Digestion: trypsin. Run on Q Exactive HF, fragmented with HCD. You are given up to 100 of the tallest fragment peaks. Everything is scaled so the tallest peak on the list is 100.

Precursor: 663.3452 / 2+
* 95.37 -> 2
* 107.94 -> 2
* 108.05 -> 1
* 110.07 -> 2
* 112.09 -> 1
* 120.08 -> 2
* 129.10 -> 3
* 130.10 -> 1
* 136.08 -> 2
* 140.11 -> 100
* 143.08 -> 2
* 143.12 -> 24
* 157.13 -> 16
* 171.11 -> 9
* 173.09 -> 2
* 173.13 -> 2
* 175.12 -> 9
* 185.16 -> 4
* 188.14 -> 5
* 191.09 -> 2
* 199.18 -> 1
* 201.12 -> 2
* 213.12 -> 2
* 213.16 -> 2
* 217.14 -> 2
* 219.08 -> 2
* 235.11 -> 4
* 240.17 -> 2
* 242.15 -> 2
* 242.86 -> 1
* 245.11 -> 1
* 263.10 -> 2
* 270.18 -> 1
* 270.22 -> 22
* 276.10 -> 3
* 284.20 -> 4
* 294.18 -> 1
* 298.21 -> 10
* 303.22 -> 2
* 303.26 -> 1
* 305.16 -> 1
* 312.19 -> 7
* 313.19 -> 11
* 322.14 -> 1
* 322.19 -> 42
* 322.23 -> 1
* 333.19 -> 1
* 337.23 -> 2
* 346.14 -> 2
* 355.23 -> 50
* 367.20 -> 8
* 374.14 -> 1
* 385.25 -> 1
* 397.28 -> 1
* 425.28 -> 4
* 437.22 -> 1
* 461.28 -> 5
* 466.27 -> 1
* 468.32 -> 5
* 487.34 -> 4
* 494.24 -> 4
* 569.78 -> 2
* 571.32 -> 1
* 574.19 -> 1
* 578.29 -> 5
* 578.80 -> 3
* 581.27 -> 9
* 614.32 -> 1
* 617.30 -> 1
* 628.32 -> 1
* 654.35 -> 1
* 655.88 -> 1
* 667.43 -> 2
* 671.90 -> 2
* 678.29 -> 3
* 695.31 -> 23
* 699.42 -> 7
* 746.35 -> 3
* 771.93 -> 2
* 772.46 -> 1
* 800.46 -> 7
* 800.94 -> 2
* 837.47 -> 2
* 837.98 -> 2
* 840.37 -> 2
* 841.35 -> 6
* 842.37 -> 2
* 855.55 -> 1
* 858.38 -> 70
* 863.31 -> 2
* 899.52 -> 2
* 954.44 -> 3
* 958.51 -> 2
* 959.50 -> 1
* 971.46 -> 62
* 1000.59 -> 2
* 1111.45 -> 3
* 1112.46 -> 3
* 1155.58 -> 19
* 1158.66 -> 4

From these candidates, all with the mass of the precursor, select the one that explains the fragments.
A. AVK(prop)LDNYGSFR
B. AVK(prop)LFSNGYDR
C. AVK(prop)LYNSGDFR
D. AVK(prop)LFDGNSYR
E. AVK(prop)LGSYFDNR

(C)
Tally of matched b and y ions: 9 for A, 8 for B, 12 for C, 8 for D and 8 for E.

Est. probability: 0.90
Ions assigned: 112.09 (R-NH3 immonium); 120.08 (F immonium); 136.08 (Y immonium); 143.12 (a2); 171.11 (b2); 175.12 (y1); 235.11 (int. DF-CO); 263.10 (int. DF); 270.22 (int. K(prop)L-CO); 284.20 (int. VK(prop)); 298.21 (int. K(prop)L); 305.16 (y2-NH3); 322.19 (y2); 337.23 (b3-H2O); 355.23 (b3); 397.28 (int. VK(prop)L); 461.28 (int. K(prop)LY); 468.32 (b4); 494.24 (y4); 569.78 (y9-NH3++); 578.29 (y9++); 581.27 (y5); 654.35 (precursor-H2O++); 678.29 (y6-NH3); 695.31 (y6); 840.37 (y7-H2O); 841.35 (y7-NH3); 858.38 (y7); 971.46 (y8); 1155.58 (y9)